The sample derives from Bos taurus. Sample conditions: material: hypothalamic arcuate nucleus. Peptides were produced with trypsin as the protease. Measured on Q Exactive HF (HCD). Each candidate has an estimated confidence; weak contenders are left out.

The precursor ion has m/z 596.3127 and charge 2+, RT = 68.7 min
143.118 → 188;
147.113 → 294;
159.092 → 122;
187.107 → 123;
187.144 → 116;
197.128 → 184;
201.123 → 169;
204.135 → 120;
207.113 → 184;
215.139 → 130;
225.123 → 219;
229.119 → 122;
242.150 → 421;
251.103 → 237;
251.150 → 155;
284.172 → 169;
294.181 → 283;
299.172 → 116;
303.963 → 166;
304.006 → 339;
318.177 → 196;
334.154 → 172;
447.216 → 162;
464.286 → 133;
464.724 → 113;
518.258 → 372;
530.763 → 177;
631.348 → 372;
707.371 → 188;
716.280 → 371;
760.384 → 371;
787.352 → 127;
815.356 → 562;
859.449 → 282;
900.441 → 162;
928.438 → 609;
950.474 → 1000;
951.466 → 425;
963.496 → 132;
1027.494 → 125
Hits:
- LQGWNEAVFK (high, 99%)
Modified residues: none
Formula: C56H82N14O15
Calculated mass: 1190.6084 Da
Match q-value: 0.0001
Precursor neutral mass: 1190.611 Da
Order taken from the database: L1-Q2, N5-E6, A7-V8
Identified fragments:
- 950.474: y8
- 242.150: b2
- 147.113: y1
- 294.181: y2
- 225.123: b2-NH3
- 707.371: y6
- 530.763: y9-H2O(2+)
- 464.286: y4
- 1027.494: b9-H2O
- 159.092: immonium W
- 299.172: b3
Likely interfering peptide: EERGDEVLVELAENGK, 3+, precursor 596.30. Ions: y2 204.135, y3 318.177, y5 518.258, b6 716.280, y7 760.384, b7 815.356, y8 859.449, b8 928.438